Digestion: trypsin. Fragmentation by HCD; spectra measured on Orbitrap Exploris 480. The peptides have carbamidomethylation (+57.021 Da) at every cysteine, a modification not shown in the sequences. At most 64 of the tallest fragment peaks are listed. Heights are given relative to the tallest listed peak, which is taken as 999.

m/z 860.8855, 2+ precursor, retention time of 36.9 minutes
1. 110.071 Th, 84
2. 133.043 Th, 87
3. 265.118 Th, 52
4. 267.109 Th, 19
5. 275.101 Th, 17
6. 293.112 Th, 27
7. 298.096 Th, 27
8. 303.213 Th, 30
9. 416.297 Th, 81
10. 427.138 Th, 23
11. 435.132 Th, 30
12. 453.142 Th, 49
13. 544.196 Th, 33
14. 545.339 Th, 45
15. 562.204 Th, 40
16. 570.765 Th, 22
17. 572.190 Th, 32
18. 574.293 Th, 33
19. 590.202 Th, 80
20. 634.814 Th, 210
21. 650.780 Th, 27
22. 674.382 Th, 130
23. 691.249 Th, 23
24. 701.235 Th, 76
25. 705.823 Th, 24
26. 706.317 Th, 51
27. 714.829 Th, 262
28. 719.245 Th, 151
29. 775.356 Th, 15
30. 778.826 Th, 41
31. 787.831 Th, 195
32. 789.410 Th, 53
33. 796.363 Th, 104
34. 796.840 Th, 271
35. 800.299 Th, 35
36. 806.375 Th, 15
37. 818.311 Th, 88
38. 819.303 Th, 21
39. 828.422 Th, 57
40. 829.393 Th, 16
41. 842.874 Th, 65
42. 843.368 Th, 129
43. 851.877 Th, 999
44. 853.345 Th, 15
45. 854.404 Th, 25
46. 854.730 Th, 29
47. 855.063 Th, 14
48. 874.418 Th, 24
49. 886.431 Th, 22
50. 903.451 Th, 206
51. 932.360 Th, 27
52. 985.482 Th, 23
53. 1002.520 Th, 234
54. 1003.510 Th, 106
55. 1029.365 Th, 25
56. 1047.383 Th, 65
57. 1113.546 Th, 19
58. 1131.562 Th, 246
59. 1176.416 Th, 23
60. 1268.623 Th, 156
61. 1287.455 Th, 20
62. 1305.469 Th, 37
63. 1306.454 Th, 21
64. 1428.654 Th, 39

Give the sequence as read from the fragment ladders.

The precursor at m/z 860.8855, charge 2+, has a neutral mass of 1719.756 Da.

With water plus a proton (19.018) as the starting point, the y ladder from the C-terminus reads:
y2 303.213: +284.195 = a gap, perhaps K + R
y3 416.297: +113.084 = L/I
y4 545.339: +129.042 = E
y5 674.382: +129.043 = E
y6 789.410: +115.028 = D
y7 903.451: +114.041 = N
y8 1002.520: +99.069 = V
y9 1131.562: +129.042 = E
y10 1268.623: +137.061 = H
y11 1428.654: +160.031 = C(+57.02)
Remaining mass between the last y ion and MH+: 292.11 = a gap, perhaps E + Y

b fragments, read from the N-terminus, starting with one proton (1.007):
b2 293.112: +292.105 = a gap, perhaps E + Y
b3 453.142: +160.030 = C(+57.02)
b4 590.202: +137.060 = H
b5 719.245: +129.043 = E
b6 818.311: +99.066 = V
b7 932.360: +114.049 = N
b8 1047.383: +115.023 = D
b9 1176.416: +129.033 = E
b10 1305.469: +129.053 = E
Remainder from the last b ion to MH+ minus water: 397.28 = a gap (residues unknown)

That gives {292.105}CHEVNDEEL{284.195}; these steps do not settle the rest. Any L could be I.

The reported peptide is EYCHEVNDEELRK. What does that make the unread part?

292.105 Da is EY, whose residues add up to 292.106.
284.195 Da is RK, whose residues add up to 284.196.
Peptide mass: 1719.752 Da (calculated).

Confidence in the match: 99%
Fragment matches: Imm-H (110.07), Imm-C(cam) (133.04), a2 (265.12), int HE (267.11), b2-H2O (275.10), b2 (293.11), int CH (298.10), y2 (303.21), y3 (416.30), int CHE (427.14), b3-H2O (435.13), b3 (453.14), y4 (545.34), a4 (562.20), b4-H2O (572.19), b4 (590.20), y10(2+) (634.81), y5 (674.38), a5 (691.25), b5-H2O (701.24), y11-H2O(2+) (705.82), y11-NH3(2+) (706.32), y11(2+) (714.83), b5 (719.25), b12-H2O(2+) (778.83), b12(2+) (787.83), y6 (789.41), y12(2+) (796.36), b6-H2O (800.30), b6 (818.31), precursor-H2O(2+) (851.88), y7-NH3 (886.43), y7 (903.45), b7 (932.36), y8 (1002.52), b8-H2O (1029.37), b8 (1047.38), y9-H2O (1113.55), y9 (1131.56), b9 (1176.42), y10 (1268.62), b10-H2O (1287.46), b10 (1305.47), y11 (1428.65)